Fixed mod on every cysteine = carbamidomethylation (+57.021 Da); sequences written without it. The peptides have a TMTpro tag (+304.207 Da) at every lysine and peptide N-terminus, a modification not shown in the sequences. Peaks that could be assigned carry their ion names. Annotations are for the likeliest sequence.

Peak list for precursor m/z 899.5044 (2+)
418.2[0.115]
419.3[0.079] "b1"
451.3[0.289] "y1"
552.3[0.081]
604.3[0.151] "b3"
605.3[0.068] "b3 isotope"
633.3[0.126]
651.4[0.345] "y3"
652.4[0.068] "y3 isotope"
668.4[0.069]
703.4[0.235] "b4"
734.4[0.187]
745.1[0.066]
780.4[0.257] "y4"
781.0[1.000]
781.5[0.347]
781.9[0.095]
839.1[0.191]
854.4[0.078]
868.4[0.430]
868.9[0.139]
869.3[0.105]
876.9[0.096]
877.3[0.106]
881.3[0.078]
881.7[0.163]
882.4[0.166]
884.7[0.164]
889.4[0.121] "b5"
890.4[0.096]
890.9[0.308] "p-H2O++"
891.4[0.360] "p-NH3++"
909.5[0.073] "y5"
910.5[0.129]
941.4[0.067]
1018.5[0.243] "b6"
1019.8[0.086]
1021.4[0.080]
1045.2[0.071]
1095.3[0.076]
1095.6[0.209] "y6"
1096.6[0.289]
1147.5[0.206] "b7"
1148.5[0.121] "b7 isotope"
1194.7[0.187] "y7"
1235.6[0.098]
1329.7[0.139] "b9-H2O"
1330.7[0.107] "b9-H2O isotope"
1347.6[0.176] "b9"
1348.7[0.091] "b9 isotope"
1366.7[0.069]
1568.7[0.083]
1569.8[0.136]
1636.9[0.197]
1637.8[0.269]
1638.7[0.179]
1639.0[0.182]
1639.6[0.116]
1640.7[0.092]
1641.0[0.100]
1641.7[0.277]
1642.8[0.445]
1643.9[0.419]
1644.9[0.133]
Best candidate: NGQVWEESLK
Est. probability: 99%
Modified residues: only the fixed ones | Elemental formula: C68[13C]14H130N16[15N]4O24 | Bond coverage: 7 of 9 | Residues whose order the peaks leave open: G2-Q3, S8-L9

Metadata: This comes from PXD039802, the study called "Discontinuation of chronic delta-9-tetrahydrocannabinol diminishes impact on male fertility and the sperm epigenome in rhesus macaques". The material is from Macaca mulatta. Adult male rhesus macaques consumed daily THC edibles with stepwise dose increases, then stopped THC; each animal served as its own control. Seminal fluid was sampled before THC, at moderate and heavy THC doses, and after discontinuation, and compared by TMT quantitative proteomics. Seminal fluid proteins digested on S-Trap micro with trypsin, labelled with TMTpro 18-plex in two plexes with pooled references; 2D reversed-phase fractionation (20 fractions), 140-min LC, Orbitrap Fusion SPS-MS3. Sample details: run type: fraction series; material: seminal fluid; mixed conditions: pre-THC, moderate THC, heavy THC and post-discontinuation samples plus pooled reference. The digestion used trypsin. Tandem mass spectra were obtained on Orbitrap Fusion. The fragment scans are low resolution (about ±0.5 m/z).